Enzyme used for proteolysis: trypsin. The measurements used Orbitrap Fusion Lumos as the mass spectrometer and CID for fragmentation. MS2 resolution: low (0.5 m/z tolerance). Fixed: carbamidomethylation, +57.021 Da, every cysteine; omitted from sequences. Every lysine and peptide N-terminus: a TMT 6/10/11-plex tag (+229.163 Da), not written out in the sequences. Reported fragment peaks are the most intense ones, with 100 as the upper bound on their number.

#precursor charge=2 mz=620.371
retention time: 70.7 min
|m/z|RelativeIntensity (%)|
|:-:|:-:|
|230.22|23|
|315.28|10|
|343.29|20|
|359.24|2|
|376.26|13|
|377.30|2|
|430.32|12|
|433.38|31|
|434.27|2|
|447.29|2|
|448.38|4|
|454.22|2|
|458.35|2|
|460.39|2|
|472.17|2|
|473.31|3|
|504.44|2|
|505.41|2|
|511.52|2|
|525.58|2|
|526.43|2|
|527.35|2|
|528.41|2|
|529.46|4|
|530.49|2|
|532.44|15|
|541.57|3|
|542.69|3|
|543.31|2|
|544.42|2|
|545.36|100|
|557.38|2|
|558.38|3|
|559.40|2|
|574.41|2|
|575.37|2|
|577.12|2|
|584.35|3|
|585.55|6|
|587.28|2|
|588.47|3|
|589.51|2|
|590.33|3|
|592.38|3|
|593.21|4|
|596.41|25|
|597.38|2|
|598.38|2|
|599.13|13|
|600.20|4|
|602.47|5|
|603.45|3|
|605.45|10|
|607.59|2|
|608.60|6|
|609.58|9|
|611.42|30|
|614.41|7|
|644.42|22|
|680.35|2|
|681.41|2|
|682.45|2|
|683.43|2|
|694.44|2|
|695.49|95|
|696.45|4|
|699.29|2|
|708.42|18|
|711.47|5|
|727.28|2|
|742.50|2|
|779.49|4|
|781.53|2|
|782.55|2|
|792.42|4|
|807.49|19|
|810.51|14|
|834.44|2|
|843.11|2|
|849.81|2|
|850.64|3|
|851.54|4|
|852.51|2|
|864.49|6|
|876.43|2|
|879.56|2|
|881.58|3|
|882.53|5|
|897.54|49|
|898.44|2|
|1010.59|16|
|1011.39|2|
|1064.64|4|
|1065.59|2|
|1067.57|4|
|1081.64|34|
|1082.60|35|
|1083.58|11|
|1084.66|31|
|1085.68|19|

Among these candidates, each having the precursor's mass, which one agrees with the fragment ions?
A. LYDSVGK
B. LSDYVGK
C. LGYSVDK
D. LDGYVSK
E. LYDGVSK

B

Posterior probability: 90%
Assignments: 315.28 = a1 | 343.29 = b1 | 359.24 = y1-NH3 | 376.26 = y1 | 377.30 = y1 iso1 | 430.32 = b2 | 433.38 = y2 | 434.27 = y2 iso1 | 527.35 = b3-H2O | 532.44 = y3 | 545.36 = b3 | 611.42 = precursor-H2O++ | 695.49 = y4 | 696.45 = y4 iso1 | 708.42 = b4 | 779.49 = a5 | 792.42 = y5-H2O | 807.49 = b5 | 810.51 = y5 | 864.49 = b6 | 897.54 = y6 | 898.44 = y6 iso1